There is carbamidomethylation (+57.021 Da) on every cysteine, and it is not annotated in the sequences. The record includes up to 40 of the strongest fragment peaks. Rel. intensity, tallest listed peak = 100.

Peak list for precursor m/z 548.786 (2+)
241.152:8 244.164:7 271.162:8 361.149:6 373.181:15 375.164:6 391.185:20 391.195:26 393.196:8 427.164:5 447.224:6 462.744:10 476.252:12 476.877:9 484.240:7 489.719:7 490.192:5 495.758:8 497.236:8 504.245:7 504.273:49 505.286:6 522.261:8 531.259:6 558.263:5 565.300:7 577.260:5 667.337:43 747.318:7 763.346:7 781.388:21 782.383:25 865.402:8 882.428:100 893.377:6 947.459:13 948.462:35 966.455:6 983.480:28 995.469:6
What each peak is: 373.18 y3-18, 391.20 y3, 504.27 y4, 667.34 y5, 781.39 y6, 865.40 y7-17, 882.43 y7, 966.46 y8-17, 983.48 y8
Possible identities:
#1 LTTNYLESR - 99%
Molecular formula: C47H77N13O17 | Monoisotopic mass: 1095.5560 Da | Explained intensity: 51% | Source protein: Uncharacterized conserved protein (SAMN05444388_11022, A0A1M5SJA8)

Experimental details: Sample organism: Flavobacterium johnsoniae. Sample conditions: medium: CYE medium. The proteins were cleaved with trypsin. Data acquired on timsTOF Pro.